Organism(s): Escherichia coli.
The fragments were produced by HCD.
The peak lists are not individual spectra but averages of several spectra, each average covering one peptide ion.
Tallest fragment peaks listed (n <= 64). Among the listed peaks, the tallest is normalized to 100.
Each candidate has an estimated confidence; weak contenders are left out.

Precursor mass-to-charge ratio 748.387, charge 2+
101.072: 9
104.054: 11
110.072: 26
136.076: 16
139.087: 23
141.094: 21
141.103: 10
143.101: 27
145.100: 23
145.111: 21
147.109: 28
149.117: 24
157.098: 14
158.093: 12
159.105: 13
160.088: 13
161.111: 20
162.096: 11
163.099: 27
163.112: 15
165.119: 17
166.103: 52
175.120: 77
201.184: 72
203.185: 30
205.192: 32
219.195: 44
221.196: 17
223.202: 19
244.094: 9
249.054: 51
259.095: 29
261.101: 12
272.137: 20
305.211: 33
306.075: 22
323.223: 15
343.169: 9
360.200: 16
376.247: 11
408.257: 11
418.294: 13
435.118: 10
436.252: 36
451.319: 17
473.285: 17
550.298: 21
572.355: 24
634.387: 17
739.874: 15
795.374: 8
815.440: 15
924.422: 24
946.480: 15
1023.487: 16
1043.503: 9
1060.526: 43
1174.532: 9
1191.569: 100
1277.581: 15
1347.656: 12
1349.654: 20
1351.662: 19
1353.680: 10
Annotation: y1 = 175.120 | y3 = 360.200 | y4 = 473.285 | y5 = 572.355 | y7 = 815.440 | y8 = 946.480 | y9 = 1060.526 | b1 = 436.252 | b2 = 550.298 | b4 = 795.374 | b5 = 924.422 | b6 = 1023.487 | y1-NH3 = 158.093 | y2-NH3 = 272.137 | y3-NH3 = 343.169 | y9-NH3 = 1043.503 | a1 = 408.257 | prec-NH3++ = 739.874 | imm. M = 104.054 | cleaved tag = 305.211
Peptide call: [+304.2054]-MNMNEVLANR
Est. probability: 99%
Other possibilities: none close
Modified residues: an iTRAQ 8-plex tag on the N-terminus; Bonds covered: 8 of 9; Protein's organism: Escherichia coli